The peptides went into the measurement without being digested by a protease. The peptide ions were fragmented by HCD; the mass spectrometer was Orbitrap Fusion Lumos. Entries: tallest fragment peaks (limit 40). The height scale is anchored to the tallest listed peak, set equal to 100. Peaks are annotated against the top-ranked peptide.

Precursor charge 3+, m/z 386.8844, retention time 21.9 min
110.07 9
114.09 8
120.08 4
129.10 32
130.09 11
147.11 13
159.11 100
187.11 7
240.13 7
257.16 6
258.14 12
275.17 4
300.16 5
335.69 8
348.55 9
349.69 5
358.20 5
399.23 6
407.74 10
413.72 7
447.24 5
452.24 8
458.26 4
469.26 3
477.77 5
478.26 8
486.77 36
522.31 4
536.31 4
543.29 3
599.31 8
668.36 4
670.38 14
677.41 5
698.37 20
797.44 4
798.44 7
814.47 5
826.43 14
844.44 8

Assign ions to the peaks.
m/z 110.07: imm H
m/z 120.08: imm F
m/z 129.10: y(1)-H2O
m/z 130.09: y(1)-NH3
m/z 147.11: y(1)
m/z 159.11: a(2)
m/z 187.11: b(2)
m/z 257.16: y(2)-H2O
m/z 258.14: y(2)-NH3
m/z 275.17: y(2)
m/z 399.23: y(6)-NH3++
m/z 407.74: y(6)++
m/z 452.24: internal-GTHR
m/z 458.26: y(7)++
m/z 477.77: y(8)-H2O++
m/z 478.26: y(8)-NH3++
m/z 486.77: y(8)++
m/z 536.31: y(9)++
m/z 677.41: y(5)
m/z 797.44: y(6)-NH3
m/z 814.47: y(6)

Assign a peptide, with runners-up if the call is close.
SVGTHRFVQK (99%)

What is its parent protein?
Ceramide transfer protein (CERT1, Q9Y5P4), residues 361 to 370.

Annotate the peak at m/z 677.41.
m/z 677.41 is y(5): the last 5 residues (RFVQK), charge 1+.

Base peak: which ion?
m/z: 159.11 | Ion: a(2) | Description: the first 2 residues (SV), charge 1+, minus CO